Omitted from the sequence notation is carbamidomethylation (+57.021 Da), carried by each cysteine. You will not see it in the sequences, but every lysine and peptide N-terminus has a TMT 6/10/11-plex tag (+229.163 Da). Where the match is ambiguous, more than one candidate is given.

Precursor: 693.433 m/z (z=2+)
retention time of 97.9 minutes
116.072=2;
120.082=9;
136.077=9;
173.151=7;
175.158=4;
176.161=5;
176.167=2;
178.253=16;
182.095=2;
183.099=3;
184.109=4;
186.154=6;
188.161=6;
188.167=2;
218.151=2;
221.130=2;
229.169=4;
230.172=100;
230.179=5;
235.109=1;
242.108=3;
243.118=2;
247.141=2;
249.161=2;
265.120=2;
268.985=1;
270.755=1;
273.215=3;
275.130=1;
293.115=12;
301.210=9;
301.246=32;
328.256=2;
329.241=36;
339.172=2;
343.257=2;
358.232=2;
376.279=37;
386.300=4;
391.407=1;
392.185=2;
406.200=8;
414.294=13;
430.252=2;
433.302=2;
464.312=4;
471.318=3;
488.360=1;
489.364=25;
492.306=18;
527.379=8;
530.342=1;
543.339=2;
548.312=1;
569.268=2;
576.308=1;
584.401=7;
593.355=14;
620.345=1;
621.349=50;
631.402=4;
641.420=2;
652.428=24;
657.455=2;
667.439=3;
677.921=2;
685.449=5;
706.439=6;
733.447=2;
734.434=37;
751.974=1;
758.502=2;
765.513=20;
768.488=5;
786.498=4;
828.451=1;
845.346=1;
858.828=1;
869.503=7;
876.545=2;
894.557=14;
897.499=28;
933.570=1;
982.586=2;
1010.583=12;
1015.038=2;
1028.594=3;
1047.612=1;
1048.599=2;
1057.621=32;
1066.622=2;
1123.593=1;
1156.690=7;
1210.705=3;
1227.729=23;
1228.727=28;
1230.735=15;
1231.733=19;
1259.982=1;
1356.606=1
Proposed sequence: VYELYLK [0.99]
Modified residues: only the fixed ones
Elemental formula: C62[13C]8H110N10[15N]2O16
Theoretical neutral mass: 1384.8372 Da
Intensity explained: 63%
Cleavages seen: 6 of 6
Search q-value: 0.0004
From protein: ATP-dependent DNA helicase (Dhaf_1514, B8FP41)
Protein positions: 171-177
Organism: Desulfitobacterium hafniense
Precursor neutral mass: 1384.851 Da
Annotated peaks: 136.077 immonium Y | 230.172 whole tag | 265.120 int. YE-CO | 293.115 int. YE | 301.246 a1 | 329.241 b1 | 376.279 y1 | 406.200 int. YEL | 464.312 a2 | 489.364 y2 | 492.306 b2 | 569.268 int. YELY | 593.355 a3 | 621.349 b3 | 652.428 y3 | 706.439 a4 | 734.434 b4 | 765.513 y4 | 869.503 a5 | 876.545 y5-H2O | 894.557 y5 | 897.499 b5 | 982.586 a6 | 1010.583 b6 | 1057.621 y6

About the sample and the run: The analysed material came from Desulfitobacterium hafniense DCB-2. Conditions of this sample: strain: DCB-2; material: cells; extract: OFF-Gel peptide fraction; fraction: 06. Protein digestion was performed with trypsin. Acquired on Orbitrap Fusion Lumos with HCD.